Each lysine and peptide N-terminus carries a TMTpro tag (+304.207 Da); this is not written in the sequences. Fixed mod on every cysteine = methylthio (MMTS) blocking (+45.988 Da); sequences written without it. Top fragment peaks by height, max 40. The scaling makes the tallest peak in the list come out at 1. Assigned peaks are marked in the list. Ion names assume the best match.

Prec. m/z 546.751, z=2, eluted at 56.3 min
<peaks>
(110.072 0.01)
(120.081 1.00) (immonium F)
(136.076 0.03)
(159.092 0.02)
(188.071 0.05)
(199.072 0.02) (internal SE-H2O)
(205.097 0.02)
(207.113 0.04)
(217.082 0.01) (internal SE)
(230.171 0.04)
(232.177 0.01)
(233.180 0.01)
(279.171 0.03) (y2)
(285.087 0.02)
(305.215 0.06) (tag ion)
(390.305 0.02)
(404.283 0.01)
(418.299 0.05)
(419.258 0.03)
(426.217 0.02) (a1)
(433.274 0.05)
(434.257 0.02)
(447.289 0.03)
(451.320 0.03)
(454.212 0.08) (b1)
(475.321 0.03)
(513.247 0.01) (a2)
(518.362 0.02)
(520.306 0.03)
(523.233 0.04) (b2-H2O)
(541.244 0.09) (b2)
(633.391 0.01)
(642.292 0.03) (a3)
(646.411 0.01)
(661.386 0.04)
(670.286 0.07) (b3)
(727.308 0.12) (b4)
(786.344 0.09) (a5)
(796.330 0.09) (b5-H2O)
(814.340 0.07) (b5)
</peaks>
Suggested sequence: CSEGSFL (95%)
Modified residues: only the fixed ones; Chemical formula: C40[13C]7H74N8[15N]2O15S2; Theoretical neutral mass: 1091.4952 Da; Cleavages seen: 5 of 6; Source protein: Non-POU domain-containing octamer-binding protein (NONO, Q15233); Protein positions: 208-214; Species: Homo sapiens; Precursor neutral mass: 1091.487 Da; Peptide ends: one end was not made by the enzyme; Order taken from the database: F6-L7

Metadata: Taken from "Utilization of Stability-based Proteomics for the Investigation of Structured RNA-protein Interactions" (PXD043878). Sample organism: Homo sapiens. Recorded for this sample: strain: LNCaP; material: nuclear lysate. Digestion protease: trypsin. Spectra were recorded on Orbitrap Exploris 480 using HCD fragmentation.